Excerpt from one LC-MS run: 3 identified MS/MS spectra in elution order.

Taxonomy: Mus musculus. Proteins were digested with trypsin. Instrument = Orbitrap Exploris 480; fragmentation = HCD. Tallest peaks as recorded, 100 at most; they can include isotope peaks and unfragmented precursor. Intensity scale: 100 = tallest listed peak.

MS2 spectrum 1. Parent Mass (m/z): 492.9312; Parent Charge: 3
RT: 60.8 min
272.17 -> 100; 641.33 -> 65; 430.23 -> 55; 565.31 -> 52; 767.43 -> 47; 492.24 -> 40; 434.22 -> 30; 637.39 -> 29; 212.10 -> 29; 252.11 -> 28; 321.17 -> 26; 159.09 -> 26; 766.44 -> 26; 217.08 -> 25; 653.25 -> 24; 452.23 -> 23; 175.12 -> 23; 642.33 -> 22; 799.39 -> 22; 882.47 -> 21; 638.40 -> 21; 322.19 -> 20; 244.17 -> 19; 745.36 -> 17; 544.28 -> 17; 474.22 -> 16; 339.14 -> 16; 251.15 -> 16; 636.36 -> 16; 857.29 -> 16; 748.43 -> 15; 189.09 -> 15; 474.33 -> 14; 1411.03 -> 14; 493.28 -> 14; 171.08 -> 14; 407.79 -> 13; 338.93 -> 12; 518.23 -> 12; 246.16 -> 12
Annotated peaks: b2 252.11, y6++ 321.17, b3 339.14, y4 430.23, b4-H2O 434.22, b4 452.23, y5 544.28, b5 565.31, y6 641.33, y6 13C 642.33, y8 799.39
Candidate: NHSIILSAPNPEGK
Confidence: almost certain, 99%

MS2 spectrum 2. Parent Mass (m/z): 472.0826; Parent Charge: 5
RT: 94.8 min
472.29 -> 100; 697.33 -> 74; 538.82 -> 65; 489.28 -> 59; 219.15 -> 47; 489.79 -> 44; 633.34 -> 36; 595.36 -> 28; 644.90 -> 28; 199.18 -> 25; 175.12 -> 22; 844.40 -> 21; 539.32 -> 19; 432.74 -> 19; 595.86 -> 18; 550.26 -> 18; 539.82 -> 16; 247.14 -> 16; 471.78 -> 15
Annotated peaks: y1 175.12, a2 199.18, y7++ 432.74, y8++ 489.28, y8++ 13C 489.79, y9++ 538.82, y9++ 13C 539.32, y9++ 13C2 539.82, y10++ 595.36, y10++ 13C 595.86, y11++ 644.90
Candidate: LLEDRKDVVVLVILRPDAHR
Confidence: highly likely, 90%

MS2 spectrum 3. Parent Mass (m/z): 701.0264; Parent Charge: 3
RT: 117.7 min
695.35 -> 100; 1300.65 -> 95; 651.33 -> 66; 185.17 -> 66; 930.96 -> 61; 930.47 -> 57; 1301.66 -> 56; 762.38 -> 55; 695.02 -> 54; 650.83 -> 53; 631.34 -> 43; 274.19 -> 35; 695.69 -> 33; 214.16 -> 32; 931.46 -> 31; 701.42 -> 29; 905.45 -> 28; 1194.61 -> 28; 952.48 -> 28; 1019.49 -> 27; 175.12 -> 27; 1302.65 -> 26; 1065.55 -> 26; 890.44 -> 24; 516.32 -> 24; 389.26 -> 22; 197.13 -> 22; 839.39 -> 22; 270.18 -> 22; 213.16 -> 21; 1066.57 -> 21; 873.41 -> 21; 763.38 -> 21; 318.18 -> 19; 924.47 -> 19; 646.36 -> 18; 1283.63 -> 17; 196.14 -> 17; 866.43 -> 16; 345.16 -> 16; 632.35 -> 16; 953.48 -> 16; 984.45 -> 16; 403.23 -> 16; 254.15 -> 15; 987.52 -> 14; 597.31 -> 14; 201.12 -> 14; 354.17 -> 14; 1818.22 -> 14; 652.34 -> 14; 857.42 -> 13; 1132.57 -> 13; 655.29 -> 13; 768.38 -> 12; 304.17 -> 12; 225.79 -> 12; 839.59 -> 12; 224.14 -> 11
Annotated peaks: y1 175.12, a2 214.16, b2-H2O 224.14, y2 274.19, b3-NH3 354.17, y3 403.23, y4 516.32, b10-H2O++ 597.31, y5 631.34, y5 13C 632.35, parent-H2O+++ 695.02, parent-NH3+++ 695.35, parent-NH3+++ 13C 695.69, y6 762.38, y6 13C 763.38, b7-NH3 839.39, y14-NH3++ 857.42, y7-NH3 873.41, y7 890.44, b15-H2O++ 905.45, y15++ 930.47, b8-NH3 952.48, b8-NH3 13C 953.48, y8 1019.49, b9-NH3 1065.55, y9 1132.57, b10-NH3 1194.61
Candidate: QLEEARELLEQMDLEVR
Confidence: almost certain, 99%